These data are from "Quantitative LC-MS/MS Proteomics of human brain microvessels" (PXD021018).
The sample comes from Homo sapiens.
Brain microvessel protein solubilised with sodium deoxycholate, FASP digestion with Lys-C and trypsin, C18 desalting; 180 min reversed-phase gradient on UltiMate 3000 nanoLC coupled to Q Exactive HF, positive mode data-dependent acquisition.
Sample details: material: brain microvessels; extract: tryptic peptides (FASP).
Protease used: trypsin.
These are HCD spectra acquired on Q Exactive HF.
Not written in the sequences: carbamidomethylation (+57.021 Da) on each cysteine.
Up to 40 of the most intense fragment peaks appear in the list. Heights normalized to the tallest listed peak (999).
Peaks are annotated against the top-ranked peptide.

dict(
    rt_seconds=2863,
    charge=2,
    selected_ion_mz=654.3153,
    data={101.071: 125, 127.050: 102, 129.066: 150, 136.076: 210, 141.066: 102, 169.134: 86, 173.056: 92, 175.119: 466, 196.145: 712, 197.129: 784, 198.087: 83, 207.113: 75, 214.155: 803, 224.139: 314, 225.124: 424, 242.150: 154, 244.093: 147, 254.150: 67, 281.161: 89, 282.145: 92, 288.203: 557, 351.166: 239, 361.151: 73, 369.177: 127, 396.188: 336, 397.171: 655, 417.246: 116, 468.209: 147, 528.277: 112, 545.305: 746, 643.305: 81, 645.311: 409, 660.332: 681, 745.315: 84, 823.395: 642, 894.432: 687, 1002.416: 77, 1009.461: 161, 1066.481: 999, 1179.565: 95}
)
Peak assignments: 101.07 [a1], 136.08 [imm(Y)], 173.06 [int(GD)], 175.12 [y1], 214.16 [a2], 224.14 [b2-H2O], 225.12 [b2-NH3], 242.15 [b2], 244.09 [int(DQ)], 281.16 [b3-H2O], 282.15 [b3-NH3], 288.20 [y2], 396.19 [b4-H2O], 397.17 [b4-NH3], 417.25 [y3], 468.21 [b5-NH3], 528.28 [y4-NH3], 545.31 [y4], 643.31 [y5-NH3], 645.31 [prec-H2O++], 660.33 [y5], 745.32 [b7-H2O], 823.40 [y6], 894.43 [y7], 1002.42 [b9-H2O], 1009.46 [y8], 1066.48 [y9], 1179.57 [y10]
ID: QLGDAYDQEIR
How sure: near certain, 99%
Close rivals: none close
Formula: C55H86N16O21; Monoisotopic mass: 1306.6153 Da; Mass error: +0.5 ppm; Intensity explained: 79%; From protein: Neurofilament medium polypeptide (NEFM, P07197); Residues: 145-155; Organism: Homo sapiens; Observed mass: 1306.616 Da; Peptide ends: one end was not made by the enzyme